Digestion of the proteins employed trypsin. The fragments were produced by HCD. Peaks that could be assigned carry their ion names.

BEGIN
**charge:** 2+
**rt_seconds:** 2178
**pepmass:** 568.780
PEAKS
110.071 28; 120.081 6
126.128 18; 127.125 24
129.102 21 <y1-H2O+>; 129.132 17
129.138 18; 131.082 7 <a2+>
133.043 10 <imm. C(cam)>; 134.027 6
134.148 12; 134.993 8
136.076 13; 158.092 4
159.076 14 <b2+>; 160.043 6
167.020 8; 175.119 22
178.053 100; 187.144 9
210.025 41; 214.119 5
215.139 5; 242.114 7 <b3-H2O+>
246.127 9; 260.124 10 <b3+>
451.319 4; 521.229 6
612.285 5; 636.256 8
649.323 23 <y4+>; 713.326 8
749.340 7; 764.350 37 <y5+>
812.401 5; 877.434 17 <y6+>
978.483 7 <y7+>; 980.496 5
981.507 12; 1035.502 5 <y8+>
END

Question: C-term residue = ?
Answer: The residue is lysine (K).

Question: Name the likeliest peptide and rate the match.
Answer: TGTLDC[Carbamidomethyl]WRK
How sure: 99%
Alternative assignments: none in contention

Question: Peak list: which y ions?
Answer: y4, y5, y6, y7 and y8.

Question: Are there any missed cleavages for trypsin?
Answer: 1 left uncut: after R8.

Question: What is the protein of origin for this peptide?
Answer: ADP/ATP translocase 1 (Slc25a4, P48962, Mus musculus), residues 252 to 260; number of other genes with the same peptide: 1.

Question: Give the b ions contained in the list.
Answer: b2 and b3.